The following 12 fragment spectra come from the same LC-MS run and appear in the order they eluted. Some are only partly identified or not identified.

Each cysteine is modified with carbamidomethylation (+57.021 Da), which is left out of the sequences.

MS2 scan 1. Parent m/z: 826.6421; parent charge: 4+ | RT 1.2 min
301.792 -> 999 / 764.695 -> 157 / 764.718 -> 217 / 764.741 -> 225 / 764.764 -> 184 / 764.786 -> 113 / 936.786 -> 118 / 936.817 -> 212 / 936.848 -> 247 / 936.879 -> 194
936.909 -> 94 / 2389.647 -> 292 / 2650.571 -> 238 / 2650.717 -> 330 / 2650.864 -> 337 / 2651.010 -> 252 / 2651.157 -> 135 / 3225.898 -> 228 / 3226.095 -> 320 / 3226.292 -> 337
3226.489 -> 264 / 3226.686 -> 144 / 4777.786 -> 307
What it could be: no peptide assigned

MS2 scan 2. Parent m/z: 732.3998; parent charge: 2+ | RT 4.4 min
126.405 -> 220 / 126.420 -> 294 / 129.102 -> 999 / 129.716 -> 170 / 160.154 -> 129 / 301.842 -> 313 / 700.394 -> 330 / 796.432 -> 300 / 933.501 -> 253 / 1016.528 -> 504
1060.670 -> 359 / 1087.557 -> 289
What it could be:
1. KFTANPLESTSLR (toss-up, 60%)
Fragment assignments: {"1016.528": "y9", "1087.557": "y10"}

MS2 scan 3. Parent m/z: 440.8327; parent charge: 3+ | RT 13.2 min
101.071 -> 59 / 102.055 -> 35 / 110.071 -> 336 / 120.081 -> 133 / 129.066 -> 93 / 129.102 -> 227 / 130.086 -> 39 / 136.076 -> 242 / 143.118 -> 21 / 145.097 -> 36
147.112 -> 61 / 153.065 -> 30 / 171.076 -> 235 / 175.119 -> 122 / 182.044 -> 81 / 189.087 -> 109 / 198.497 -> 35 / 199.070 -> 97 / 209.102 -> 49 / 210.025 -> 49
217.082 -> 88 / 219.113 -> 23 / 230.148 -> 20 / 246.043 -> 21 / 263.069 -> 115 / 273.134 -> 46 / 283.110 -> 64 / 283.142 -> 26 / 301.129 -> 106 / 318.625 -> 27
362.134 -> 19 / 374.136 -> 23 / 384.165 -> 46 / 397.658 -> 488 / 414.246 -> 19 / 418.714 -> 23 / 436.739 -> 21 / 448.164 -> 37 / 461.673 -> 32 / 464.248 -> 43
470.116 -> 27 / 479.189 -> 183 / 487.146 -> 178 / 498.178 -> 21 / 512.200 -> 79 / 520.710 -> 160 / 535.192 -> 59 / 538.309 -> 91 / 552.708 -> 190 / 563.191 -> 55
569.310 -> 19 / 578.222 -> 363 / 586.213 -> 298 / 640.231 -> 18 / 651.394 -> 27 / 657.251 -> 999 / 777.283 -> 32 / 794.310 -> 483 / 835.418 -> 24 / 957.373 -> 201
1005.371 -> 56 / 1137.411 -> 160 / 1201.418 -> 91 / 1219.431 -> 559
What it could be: no peptide assigned

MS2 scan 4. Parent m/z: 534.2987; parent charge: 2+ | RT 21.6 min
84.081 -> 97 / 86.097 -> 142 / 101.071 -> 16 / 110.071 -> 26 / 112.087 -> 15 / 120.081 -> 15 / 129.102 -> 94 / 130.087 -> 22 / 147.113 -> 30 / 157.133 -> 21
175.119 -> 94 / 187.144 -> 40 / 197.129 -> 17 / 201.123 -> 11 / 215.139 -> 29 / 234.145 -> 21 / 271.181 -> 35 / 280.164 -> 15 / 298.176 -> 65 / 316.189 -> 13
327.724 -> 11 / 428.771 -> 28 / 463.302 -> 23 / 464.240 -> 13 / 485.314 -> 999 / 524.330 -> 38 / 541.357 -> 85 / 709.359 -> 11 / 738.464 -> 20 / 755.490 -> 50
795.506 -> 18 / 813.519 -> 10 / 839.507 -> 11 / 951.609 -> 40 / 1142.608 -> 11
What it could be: no reliable match

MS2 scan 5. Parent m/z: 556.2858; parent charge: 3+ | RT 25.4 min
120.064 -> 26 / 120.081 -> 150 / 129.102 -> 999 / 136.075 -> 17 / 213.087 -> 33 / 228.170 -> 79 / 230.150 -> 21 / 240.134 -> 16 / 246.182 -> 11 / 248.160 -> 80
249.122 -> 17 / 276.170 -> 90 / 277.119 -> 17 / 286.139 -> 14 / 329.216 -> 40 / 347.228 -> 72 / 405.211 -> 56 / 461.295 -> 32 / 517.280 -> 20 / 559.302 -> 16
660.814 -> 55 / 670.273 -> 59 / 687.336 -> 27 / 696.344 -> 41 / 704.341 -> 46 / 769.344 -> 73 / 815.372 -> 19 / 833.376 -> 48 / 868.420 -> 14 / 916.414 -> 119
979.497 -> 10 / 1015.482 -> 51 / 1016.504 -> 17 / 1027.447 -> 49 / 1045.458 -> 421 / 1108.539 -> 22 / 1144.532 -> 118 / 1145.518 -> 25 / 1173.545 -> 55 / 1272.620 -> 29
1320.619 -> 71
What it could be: unidentified

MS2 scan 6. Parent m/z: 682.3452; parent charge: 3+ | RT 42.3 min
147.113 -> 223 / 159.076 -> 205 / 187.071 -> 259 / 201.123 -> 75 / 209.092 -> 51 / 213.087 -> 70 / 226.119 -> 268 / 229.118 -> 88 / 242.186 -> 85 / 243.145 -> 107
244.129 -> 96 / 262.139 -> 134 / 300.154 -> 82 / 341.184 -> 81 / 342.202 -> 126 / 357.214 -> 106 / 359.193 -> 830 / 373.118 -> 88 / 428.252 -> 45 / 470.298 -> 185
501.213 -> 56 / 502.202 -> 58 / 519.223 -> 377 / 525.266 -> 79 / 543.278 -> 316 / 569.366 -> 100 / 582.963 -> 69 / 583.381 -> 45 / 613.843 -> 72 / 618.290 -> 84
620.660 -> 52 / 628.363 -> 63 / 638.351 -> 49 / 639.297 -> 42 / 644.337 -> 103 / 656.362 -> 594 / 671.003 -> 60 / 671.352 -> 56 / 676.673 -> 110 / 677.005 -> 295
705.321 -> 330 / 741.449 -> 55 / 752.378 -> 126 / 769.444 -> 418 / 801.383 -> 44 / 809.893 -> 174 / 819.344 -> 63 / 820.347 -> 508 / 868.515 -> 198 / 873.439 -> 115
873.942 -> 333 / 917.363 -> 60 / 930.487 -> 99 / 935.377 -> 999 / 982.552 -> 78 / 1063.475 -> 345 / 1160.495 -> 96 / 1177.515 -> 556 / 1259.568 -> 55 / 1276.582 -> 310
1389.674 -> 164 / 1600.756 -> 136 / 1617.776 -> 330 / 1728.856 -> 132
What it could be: no reliable match
A peptide near this m/z would explain some peaks: DALKDIIVNKDNSVCPDK (3+), giving y1 147.113, b2 187.071, y2 262.139, b3 300.154, y3 359.193, b4 428.252, y4 519.223, b5 543.278, y5 618.290, b6 656.362, y6 705.321, b7 769.444, b8 868.515, b9 982.552

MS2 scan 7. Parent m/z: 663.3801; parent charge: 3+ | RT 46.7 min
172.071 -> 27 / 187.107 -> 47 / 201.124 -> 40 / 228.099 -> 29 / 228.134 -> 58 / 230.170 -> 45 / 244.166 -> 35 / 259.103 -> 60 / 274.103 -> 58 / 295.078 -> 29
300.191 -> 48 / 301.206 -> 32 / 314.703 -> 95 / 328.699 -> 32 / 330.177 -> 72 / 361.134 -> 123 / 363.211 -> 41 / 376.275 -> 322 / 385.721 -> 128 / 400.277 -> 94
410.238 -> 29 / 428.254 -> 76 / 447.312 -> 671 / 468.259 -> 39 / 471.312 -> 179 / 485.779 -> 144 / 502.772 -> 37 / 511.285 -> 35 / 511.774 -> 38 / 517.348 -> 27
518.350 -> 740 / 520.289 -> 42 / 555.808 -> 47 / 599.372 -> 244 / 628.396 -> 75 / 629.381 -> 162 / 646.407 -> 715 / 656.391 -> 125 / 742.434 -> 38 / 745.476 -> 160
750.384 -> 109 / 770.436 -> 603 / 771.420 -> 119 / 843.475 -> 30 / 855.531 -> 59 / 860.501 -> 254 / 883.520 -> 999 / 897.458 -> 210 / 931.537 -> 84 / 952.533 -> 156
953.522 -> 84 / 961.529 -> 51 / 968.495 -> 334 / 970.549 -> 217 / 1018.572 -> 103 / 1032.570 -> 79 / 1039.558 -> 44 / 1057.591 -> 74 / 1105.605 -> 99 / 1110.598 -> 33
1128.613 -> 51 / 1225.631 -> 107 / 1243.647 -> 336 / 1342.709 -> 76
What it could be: no peptide assigned

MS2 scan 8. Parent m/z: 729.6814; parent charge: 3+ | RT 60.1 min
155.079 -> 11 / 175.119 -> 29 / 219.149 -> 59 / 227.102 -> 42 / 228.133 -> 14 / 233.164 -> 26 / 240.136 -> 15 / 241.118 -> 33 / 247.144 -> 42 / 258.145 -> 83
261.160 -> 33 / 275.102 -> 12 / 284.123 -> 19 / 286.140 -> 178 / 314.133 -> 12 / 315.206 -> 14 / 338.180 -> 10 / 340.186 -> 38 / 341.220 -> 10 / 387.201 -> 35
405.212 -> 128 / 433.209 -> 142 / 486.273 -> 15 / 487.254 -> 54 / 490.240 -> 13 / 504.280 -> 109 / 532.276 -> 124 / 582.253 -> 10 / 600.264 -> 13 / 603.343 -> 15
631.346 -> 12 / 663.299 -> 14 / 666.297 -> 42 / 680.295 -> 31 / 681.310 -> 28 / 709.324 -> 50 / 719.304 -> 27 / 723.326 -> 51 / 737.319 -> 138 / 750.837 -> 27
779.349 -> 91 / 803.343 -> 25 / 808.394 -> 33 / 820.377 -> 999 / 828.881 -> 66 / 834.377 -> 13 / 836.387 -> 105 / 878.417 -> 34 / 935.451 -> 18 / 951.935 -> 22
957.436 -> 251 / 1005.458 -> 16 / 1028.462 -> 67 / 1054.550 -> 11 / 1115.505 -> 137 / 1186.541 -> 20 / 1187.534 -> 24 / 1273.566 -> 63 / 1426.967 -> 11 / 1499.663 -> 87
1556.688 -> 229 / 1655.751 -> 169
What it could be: unassigned

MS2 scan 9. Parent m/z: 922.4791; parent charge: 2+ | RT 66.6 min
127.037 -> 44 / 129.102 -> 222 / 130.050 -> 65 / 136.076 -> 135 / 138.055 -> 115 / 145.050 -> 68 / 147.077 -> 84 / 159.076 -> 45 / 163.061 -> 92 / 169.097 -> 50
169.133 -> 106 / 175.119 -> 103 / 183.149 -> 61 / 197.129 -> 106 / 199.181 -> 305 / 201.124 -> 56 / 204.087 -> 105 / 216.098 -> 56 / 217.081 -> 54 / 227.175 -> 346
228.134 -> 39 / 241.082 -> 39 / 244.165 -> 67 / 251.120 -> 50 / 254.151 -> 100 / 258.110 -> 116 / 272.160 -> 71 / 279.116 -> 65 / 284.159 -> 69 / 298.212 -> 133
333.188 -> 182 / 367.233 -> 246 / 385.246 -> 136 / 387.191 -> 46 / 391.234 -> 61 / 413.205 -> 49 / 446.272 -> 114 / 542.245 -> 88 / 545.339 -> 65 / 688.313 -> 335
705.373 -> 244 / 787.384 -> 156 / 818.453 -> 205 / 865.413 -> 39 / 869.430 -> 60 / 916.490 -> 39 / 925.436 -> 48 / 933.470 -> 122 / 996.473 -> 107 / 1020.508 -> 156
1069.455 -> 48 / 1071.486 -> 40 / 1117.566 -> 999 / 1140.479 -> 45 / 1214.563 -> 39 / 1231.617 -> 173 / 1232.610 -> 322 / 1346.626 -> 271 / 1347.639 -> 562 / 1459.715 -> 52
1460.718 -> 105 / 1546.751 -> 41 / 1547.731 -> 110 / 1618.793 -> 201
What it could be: unknown

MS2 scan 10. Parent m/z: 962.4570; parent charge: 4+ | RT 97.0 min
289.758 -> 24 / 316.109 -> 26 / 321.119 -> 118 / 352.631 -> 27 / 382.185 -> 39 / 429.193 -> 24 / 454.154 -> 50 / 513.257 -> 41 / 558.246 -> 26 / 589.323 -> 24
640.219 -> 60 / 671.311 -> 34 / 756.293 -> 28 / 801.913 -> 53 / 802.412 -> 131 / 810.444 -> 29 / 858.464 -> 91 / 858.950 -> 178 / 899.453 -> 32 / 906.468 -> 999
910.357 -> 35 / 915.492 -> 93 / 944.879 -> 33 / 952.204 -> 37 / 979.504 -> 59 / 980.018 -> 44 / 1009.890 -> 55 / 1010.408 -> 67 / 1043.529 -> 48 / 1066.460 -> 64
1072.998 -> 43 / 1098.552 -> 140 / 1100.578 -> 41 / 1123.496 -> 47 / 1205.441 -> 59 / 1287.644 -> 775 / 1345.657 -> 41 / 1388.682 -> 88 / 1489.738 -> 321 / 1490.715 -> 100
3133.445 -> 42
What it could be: unknown

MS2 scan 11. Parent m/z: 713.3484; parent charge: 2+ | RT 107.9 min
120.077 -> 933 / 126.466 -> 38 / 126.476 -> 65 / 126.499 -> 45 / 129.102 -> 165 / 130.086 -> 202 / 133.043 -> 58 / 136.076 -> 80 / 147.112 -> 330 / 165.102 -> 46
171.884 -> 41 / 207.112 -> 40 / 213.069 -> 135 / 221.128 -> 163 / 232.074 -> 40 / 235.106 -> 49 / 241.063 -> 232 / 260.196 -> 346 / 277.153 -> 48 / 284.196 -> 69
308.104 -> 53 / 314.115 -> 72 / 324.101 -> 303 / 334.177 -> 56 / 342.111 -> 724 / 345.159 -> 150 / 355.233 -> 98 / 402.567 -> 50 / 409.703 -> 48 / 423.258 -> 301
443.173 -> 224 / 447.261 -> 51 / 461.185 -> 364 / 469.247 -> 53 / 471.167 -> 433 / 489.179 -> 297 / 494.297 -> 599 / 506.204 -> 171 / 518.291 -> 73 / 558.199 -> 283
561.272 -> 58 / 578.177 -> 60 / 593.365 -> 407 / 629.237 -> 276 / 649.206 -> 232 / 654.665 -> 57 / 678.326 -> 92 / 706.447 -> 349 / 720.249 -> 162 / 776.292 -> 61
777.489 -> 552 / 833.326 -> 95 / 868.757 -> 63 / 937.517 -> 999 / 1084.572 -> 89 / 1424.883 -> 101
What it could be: no reliable match

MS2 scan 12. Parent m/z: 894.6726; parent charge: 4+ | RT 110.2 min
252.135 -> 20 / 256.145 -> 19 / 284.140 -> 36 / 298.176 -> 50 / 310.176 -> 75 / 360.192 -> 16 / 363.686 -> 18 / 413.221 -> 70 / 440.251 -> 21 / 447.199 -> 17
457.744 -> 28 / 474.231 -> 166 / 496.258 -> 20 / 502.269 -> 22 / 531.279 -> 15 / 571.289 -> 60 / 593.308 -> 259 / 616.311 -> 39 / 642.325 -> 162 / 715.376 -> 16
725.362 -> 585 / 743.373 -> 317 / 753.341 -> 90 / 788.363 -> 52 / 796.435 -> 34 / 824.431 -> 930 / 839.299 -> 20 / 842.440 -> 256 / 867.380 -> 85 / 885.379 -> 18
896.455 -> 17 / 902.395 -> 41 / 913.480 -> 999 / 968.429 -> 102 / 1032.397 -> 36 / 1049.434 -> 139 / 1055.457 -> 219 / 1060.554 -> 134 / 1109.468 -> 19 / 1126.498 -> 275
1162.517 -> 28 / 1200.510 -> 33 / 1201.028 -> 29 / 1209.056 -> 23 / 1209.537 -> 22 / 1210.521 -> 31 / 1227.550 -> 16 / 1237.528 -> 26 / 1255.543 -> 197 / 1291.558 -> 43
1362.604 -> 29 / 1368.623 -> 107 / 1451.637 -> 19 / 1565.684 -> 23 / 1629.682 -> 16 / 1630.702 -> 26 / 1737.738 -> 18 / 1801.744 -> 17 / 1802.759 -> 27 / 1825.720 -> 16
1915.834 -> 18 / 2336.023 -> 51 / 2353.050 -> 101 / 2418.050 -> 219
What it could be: no reliable match

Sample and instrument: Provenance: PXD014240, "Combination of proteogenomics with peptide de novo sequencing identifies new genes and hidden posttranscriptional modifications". Sample from Sordaria macrospora. Recorded for this sample: strain: R19027 (wild type); genotype: wild type; genome: PRJNA391581; material: mycelium; time: 7 days; medium: BMM liquid medium; method: trypsin digestion, pH 8. Digestion was done with trypsin.